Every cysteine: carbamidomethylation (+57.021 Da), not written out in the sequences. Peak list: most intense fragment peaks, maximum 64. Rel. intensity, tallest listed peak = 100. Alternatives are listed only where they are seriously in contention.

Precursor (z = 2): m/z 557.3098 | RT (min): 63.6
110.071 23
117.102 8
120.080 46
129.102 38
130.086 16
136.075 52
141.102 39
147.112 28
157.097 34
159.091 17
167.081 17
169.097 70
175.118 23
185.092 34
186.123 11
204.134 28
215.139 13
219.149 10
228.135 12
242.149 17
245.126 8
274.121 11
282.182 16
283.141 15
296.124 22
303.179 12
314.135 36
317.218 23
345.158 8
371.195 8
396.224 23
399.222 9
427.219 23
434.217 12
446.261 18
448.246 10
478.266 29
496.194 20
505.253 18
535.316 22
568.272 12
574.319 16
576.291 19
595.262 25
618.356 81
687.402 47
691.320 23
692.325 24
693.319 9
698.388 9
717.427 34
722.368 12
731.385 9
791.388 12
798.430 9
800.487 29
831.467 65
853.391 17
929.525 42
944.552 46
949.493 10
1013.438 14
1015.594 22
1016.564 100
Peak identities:
1016.56,y9
687.40,y6
929.53,y8
129.10,y1-H2O
314.14,b3
185.09,b2
157.10,a2
800.49,y7
147.11,y1
204.13,y2
317.22,y3
427.22,b4
296.12,b3-H2O
446.26,y4
167.08,b2-H2O
574.32,y5
130.09,y1-NH3
186.12,y2-H2O
949.49,b9-H2O
399.22,a4
371.20,int LQE
Rank 1: PSEILQELGK 99%
Modified residues: none
Molecular formula: C49H84N12O17
Intensity explained: 38%
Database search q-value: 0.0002

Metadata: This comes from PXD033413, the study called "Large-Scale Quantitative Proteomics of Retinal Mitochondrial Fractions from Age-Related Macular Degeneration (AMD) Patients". The sample was obtained from Homo sapiens. Conditions of this sample: material: retinal pigment epithelium, organelle-enriched fraction; clinical group: no AMD (Minnesota Grading System stage 1). Protease: trypsin. Acquisition was done on Orbitrap Fusion Lumos.